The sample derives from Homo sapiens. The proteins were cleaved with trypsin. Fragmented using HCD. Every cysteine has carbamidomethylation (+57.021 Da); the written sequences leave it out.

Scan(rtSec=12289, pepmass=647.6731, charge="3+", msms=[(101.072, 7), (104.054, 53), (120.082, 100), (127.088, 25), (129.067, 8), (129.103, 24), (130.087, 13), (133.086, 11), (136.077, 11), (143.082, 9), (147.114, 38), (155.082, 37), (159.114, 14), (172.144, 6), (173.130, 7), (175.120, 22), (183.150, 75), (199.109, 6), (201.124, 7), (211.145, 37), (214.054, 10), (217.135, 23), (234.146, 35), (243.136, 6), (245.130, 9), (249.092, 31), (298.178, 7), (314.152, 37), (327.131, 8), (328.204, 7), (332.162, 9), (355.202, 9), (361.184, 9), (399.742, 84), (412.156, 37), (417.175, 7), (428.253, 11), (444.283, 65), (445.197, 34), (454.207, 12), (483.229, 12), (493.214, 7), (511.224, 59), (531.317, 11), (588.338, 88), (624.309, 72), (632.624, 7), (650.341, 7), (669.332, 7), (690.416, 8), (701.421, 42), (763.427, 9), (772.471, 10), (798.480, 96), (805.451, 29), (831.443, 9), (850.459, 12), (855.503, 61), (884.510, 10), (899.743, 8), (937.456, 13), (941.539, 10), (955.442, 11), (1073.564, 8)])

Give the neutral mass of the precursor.
Neutral mass: 1939.997 Da; formula: (m/z − 1.00728) × 3.

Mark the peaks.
{"y1": 147.114, "y2": 234.146, "y4": 444.283, "y5": 531.317, "y6": 588.338, "y7": 701.421, "y8": 798.480, "y8++": 399.742, "y9": 855.503, "y9++": 428.253, "y11": 1073.564, "b2": 249.092, "b3": 412.156, "b4": 511.224, "b5": 624.309, "y1-H2O": 129.103, "y1-NH3": 130.087, "y13-H2O++": 650.341, "b4-H2O": 493.214, "b8-H2O": 937.456, "a4": 483.229, "internal-GP-CO": 127.088, "internal-GP": 155.082, "internal-LS-CO": 173.130, "internal-IP-CO": 183.150, "internal-LS": 201.124, "internal-IP": 211.145, "internal-PF-CO": 217.135, "internal-PF": 245.130, "internal-SPL": 298.178, "internal-PFS-H2O": 314.152, "internal-PFS": 332.162, "internal-PLGS": 355.202, "immonium M": 104.054, "immonium F": 120.082, "immonium Y": 136.077}

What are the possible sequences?
TM(+15.99)YVIPFSMGPLGSPLSK (99%)

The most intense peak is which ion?
m/z 120.082 represents immonium F, namely the immonium ion of phenylalanine.